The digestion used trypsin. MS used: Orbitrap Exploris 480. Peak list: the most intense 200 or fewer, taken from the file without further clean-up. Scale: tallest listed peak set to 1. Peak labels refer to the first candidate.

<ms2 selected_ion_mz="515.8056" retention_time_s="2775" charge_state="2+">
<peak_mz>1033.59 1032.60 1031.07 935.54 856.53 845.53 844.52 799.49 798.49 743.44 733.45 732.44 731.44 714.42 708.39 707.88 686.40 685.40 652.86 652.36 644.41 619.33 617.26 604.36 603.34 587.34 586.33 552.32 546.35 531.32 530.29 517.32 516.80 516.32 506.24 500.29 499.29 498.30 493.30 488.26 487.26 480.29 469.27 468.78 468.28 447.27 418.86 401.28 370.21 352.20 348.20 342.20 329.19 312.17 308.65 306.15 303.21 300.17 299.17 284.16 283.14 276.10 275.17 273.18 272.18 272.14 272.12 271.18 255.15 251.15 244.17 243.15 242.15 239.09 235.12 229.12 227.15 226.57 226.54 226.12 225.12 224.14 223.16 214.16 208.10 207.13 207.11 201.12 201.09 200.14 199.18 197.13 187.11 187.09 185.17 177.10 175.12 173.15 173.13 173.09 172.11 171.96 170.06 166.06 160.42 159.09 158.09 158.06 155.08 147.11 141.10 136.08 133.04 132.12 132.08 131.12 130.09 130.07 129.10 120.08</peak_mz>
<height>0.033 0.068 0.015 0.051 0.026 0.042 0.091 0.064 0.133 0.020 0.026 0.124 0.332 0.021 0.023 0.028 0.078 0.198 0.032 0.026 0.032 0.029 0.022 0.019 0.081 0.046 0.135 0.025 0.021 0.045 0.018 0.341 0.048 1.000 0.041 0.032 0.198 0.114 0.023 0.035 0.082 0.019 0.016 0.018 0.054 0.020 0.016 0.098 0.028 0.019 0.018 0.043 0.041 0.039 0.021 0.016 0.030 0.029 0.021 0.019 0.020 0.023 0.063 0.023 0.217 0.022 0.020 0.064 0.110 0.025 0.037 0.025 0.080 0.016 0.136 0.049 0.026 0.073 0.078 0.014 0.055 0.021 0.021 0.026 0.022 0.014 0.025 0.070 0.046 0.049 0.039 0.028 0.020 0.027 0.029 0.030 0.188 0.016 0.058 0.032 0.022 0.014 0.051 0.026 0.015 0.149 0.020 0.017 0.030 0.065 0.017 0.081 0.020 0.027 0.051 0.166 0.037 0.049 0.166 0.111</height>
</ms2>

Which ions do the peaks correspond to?
129.10 y1-H2O | 130.09 y1-NH3 | 147.11 y1 | 159.09 imm. W | 272.18 a2 | 273.18 a2 isotope | 300.17 b2 | 303.21 y2 | 531.32 y4 | 644.41 y5 | 714.42 y6-NH3 | 731.44 y6 | 732.44 y6 isotope | 733.45 y6 2nd isotope | 844.52 y7 | 845.53 y7 isotope

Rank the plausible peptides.
WLSIVERK - firm, 99%

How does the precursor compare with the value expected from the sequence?
theoretical_mz=515.8058; error=-0.5 ppm.

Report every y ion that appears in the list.
y1, y2, y4, y5, y6 and y7.

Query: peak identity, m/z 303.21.
m/z 303.21 is due to y2, that is, the last 2 residues (RK), charge 1+.